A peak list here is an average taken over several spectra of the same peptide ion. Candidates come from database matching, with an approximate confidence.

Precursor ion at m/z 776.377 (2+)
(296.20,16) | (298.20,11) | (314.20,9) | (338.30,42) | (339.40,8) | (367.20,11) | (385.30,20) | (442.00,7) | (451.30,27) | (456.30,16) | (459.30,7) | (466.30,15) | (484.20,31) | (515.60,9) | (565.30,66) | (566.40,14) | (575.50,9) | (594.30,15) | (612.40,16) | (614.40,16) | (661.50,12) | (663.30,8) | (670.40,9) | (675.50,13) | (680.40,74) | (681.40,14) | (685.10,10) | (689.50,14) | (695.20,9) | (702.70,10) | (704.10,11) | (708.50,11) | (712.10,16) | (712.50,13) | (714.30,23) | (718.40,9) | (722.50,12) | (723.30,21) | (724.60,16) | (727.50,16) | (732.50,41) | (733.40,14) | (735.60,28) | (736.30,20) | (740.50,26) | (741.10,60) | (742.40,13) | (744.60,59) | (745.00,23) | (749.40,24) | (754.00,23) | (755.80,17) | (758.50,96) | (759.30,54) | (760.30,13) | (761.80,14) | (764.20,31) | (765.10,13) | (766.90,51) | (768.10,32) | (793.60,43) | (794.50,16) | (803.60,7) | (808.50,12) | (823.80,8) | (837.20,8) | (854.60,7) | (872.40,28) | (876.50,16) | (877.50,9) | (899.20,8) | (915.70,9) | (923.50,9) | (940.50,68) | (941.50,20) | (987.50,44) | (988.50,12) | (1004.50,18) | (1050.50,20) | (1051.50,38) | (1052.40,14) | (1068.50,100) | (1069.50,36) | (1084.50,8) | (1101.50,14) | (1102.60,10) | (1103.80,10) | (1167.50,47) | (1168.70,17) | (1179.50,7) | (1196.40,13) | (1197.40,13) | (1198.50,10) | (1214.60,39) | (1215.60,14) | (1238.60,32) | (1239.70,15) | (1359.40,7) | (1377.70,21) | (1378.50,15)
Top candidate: SPEAVQM[Oxidation]IDNIYR
Estimated probability: 0.99
Modified residues: oxidation on M7
Bond coverage: 10 of 12
Protein: Uncharacterized protein C3A12.08 (SPAC3A12.08, P87124)
Residues: 52-64
Taxon: Schizosaccharomyces pombe
Order not fixed by the main ion series: S1-E3
Annotated peaks: 1068.50 -> y8; 680.40 -> y5; 940.50 -> y7; 565.30 -> y4; 766.90 -> parent-H2O 2+; 1167.50 -> y9; 987.50 -> b9; 793.60 -> y6; 338.30 -> y2; 1214.60 -> b11; 1069.50 -> y8 M+1; 1238.60 -> y10; 484.20 -> b5; 872.40 -> b8; 451.30 -> y3; 1377.70 -> b12; 941.50 -> y7 M+1; 1050.50 -> y8-H2O; 385.30 -> b4; 1168.70 -> y9 M+1; 456.30 -> a5; 296.20 -> b3-H2O; 612.40 -> b6; 794.50 -> y6 M+1; 1239.70 -> y10 M+1; 466.30 -> b5-H2O; 1378.50 -> b12 M+1; 594.30 -> b6-H2O; 1215.60 -> b11 M+1; 681.40 -> y5 M+1; 566.40 -> y4 M+1; 1101.50 -> b10; 988.50 -> b9 M+1; 367.20 -> b4-H2O; 1102.60 -> b10 M+1; 314.20 -> b3; 663.30 -> y5-NH3; 1084.50 -> b10-NH3; 854.60 -> b8-H2O

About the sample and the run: Organism: Schizosaccharomyces pombe. For these spectra the fragmentation method was CID. Expect fragment mass errors of up to 0.5 m/z.